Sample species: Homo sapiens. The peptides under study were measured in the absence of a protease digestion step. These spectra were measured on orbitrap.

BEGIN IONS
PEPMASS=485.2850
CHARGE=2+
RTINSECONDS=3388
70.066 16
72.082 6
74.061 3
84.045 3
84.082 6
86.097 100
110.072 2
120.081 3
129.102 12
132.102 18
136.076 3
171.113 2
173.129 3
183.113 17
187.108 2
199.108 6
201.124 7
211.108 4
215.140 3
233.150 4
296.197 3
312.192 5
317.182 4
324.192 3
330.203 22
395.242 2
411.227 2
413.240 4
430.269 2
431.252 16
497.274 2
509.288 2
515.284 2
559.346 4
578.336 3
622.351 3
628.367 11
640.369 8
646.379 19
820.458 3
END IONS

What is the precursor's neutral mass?
Mass (neutral) 968.555 Da, computed as (m/z − 1.00728) × 2.

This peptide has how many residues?
9 residues long.

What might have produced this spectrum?
[-17.0265]-QVLSKLGEL, 95%

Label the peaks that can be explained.
86.097 Imm-L/I; 646.379 y6; 132.102 y1; 183.113 a2; 431.252 y4; 628.367 y6-H2O; 201.124 int. LS; 72.082 Imm-V; 84.082 Imm-K-NH3; 559.346 y5; 211.108 b2; 413.240 y4-H2O; 84.045 a1; 173.129 int. LS-CO; 324.192 b3; 820.458 b8-H2O; 296.197 a3; 171.113 int. LG; 411.227 b4

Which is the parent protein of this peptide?
Intraflagellar transport protein 88 homolog (IFT88, Q13099), residues 587 to 595.